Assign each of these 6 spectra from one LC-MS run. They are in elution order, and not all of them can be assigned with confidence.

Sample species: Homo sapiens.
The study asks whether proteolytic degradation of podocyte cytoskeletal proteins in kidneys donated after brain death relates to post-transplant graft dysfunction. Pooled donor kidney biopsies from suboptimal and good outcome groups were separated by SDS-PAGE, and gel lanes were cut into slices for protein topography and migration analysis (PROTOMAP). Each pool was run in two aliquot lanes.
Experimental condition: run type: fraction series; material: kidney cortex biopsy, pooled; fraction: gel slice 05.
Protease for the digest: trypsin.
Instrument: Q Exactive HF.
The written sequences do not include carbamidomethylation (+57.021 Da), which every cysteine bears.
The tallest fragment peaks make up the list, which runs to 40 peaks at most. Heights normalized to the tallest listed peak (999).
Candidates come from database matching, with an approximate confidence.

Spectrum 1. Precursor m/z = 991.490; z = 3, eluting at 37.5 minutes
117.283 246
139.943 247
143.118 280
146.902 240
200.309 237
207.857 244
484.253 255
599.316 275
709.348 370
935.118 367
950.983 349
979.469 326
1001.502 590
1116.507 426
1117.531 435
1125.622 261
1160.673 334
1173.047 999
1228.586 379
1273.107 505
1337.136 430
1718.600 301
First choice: GLQEAQLDDTKVQEGSQEEELRQANR via the M+1 peak
Est. probability: 0.60
Lower-ranked matches: none of these - 0.40
Marked peaks:
| m/z | ion |
|---|---|
| 143.118 | a2 |
| 950.983 | y16++ |
| 1001.502 | y17++ |
| 1116.507 | y19++ |
| 1173.047 | y20++ |
| 1228.586 | y21-NH3++ |
| 1337.136 | y23++ |

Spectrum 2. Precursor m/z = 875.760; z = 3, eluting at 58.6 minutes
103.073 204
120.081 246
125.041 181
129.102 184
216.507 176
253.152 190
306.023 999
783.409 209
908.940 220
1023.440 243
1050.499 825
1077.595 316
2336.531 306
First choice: EFFTPWHDSREDPVSTELIYR via the M+1 peak
Est. probability: 0.60
Lower-ranked matches: none of these - 0.40
Marked peaks:
| m/z | ion |
|---|---|
| 120.081 | imm(F) |
| 908.940 | y15++ |
| 1050.499 | y17++ |
| 1077.595 | y9 |

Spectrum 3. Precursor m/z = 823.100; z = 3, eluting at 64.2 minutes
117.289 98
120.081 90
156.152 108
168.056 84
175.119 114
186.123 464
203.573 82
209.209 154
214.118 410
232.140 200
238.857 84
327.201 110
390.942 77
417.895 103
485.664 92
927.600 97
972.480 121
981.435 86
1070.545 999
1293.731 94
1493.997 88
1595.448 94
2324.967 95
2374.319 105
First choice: NVLPVLNNLLENREMQLEDGR via the M+1 peak
Est. probability: 0.90
Marked peaks:
| m/z | ion |
|---|---|
| 175.119 | y1 |
| 186.123 | a2 |
| 214.118 | b2 |
| 232.140 | y2 |
| 327.201 | b3 |
| 972.480 | y16++ |
| 1070.545 | y18++ |

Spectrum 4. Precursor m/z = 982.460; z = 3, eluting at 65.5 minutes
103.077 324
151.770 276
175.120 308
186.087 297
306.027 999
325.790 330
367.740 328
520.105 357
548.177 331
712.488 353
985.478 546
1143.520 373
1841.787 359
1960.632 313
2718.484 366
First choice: AGGMKDVQTSKAAEHDLEVASEEEQER via the M+1 peak
Est. probability: 0.60
Lower-ranked matches: TGWFPADCVEEVQMRQHDTRPETR - 0.15; none of these - 0.25
The evidence is split between these peptides.
Marked peaks for the leading candidate:
| m/z | ion |
|---|---|
| 175.120 | y1 |
| 186.087 | b3 |
| 985.478 | y17++ |
| 1143.520 | y20++ |
| 1841.787 | y16 |

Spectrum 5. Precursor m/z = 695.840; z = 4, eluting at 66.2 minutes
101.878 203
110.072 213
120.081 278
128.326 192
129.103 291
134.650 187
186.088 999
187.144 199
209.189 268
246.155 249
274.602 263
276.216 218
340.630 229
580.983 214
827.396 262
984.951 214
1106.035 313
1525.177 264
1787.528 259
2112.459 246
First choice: GQLGDVGALDTVWRELQDAQEHDAR via the M+1 peak
Est. probability: 0.60
Lower-ranked matches: none of these - 0.40
Marked peaks:
| m/z | ion |
|---|---|
| 110.072 | imm(H) |
| 186.088 | b2 |
| 246.155 | y2 |
| 827.396 | y13++ |
| 984.951 | y16++ |

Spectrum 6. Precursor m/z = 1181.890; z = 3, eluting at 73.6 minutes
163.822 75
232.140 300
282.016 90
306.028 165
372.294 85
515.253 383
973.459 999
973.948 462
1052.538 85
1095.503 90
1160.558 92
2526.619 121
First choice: VAEEFFTSLELSPM(+15.99)PPEFWEGSMLEKPADGR via the M+1 peak
Est. probability: 0.50
Lower-ranked matches: VAEEFFTSLELSP(+15.99)MPPEFWEGSMLEKPADGR via the M+1 peak - 0.10; none of these - 0.40
These differ only in where the modification sits.
Marked peaks for the leading candidate:
| m/z | ion |
|---|---|
| 232.140 | y2 |
| 515.253 | y5 |
| 973.459 | y17++ |
| 1095.503 | y19++ |